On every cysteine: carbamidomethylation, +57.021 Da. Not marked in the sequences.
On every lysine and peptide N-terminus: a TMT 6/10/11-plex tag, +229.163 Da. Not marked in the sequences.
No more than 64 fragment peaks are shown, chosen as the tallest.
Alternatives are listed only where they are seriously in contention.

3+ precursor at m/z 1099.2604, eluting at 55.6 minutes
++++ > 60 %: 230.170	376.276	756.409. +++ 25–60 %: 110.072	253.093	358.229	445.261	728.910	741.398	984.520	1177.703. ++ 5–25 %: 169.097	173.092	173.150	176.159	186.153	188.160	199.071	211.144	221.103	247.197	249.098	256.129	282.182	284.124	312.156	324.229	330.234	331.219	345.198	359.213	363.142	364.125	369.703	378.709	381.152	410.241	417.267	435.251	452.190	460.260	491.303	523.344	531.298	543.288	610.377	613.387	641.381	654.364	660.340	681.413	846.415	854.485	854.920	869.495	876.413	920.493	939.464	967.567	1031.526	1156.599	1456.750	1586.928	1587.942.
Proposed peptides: {"QSPVDIDTATAQHDPALQPLLISYDK selected as M+1": "highly likely, 90%"}
Modifications: only the fixed ones | Chemical formula: C141[13C]8H238N34[15N]2O47 | Calculated monoisotopic mass: 3293.7549 Da | Observed mass: 3294.759 Da (M+1 peak)
Peak labels: y(1) = 376.276, y(2) = 491.303, y(3) = 654.364, y(4) = 741.398, y(5) = 854.485, y(6) = 967.567, y(8) = 1177.703, y(12) = 1586.928, b(1) = 358.229, b(2) = 445.261, b(4) = 641.381, b(5) = 756.409, b(6) = 869.495, b(7) = 984.520, b(9) = 1156.599, b(12) = 1456.750, b(14)++ = 854.920, b(14)-NH3++ = 846.415, a(1) = 330.234, a(2) = 417.267, a(4) = 613.387, internal-PA = 169.097, internal-TA = 173.092, internal-PL = 211.144, internal-HD = 253.093, internal-PAL = 282.182, internal-DPA = 284.124, internal-PVD = 312.156, internal-PLL = 324.229, internal-QHD = 381.152, internal-PALQ = 410.241, internal-AQHD = 452.190, H immonium = 110.072, cleaved tag = 230.170, y(12) 13C = 1587.942

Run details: Sample organism: Mus musculus. Conditions of this sample: strain: C57BL/6 background; material: tibialis anterior muscle; health: mixed: healthy and Duchenne muscular dystrophy models; time: 16 weeks of age; multiplexed genotypes: wild type, mdx, mdx52 (3 mice each); fraction: IEF fraction 23. Digestion of the proteins employed trypsin. Acquired on Q Exactive with HCD.